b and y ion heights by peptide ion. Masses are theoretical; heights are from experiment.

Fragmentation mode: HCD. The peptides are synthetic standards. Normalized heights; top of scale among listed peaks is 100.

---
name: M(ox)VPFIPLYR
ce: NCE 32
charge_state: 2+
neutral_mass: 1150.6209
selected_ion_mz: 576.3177
mz_array: [905.52, 548.32, 453.27, 661.40, 247.11, 808.47, 175.12]
intensity_array: [100, 31, 11, 10, 9, 9, 3]
assignment: ["y7", "y4", "y7++", "y5", "b2", "y6", "y1"]

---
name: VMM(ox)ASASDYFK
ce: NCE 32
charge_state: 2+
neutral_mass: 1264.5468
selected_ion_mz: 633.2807
mz_array: [888.41, 817.37, 1035.45, 147.11, 730.34, 231.12, 457.24, 294.18, 378.15, 659.30, 583.75, 572.27, 518.23, 1166.49]
intensity_array: [100, 78, 51, 37, 34, 33, 29, 26, 26, 23, 16, 14, 12, 7]
assignment: ["y8", "y7", "y9", "y1", "y6", "b2", "y3", "y2", "b3", "y5", "y10++", "y4", "y9++", "y10"]

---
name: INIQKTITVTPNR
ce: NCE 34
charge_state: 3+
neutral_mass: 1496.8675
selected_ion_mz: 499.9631
mz_array: [386.21, 487.26, 687.38, 228.13, 586.33, 901.51, 800.46, 175.12, 692.90, 1029.61, 698.42, 193.61, 515.31, 244.13, 341.22, 635.88, 579.34, 469.28, 1157.66, 289.16, 912.55, 597.37, 662.39, 811.50]
intensity_array: [100, 95, 88, 64, 60, 56, 33, 29, 21, 20, 19, 15, 15, 12, 11, 8, 7, 6, 6, 5, 5, 3, 3, 2]
assignment: ["y3", "y4", "y6", "b2", "y5", "y8", "y7", "y1", "y12++", "y9", "b6", "y3++", "y9++", "y4++", "b3", "y11++", "y10++", "b4", "y10", "y2", "b8", "b5", "b12++", "b7"]